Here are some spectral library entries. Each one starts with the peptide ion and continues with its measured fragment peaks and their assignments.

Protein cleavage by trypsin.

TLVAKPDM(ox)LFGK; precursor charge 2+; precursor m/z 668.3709
ion at 110.07, 108 | ion at 120.08, 317 imm. F | ion at 129.10, 659 y1-H2O | ion at 130.09, 120 y1-NH3 | ion at 136.08, 175
ion at 147.11, 215 y1 | ion at 165.10, 112 | ion at 175.12, 135 | ion at 187.14, 943 a2 | ion at 197.13, 103 b2-H2O
ion at 200.14, 317 int(AK) | ion at 204.13, 245 y2 | ion at 214.51, 127 | ion at 215.14, 999 b2 | ion at 230.11, 173
ion at 242.15, 122 | ion at 314.21, 360 b3 | ion at 343.20, 106 | ion at 351.20, 168 y3 | ion at 359.03, 156
ion at 361.24, 139 | ion at 529.30, 99 y10-CH4SO^2 | ion at 561.30, 146 y10^2 | ion at 620.27, 98 int(PDM(ox)LF) | ion at 636.37, 232 prec-CH4SO^2
ion at 652.37, 171 | ion at 759.40, 516 y7-CH4SO | ion at 767.39, 365 | ion at 823.40, 651 y7 | ion at 866.46, 407
ion at 887.50, 166 y8-CH4SO | ion at 951.49, 158 y8 | ion at 958.53, 219 y9-CH4SO | ion at 977.49, 177 | ion at 994.52, 190
ion at 1022.53, 248 y9 | ion at 1057.60, 162 y10-CH4SO | ion at 1059.54, 135 | ion at 1095.56, 192 | ion at 1121.60, 156 y10
Probability correct: 0.99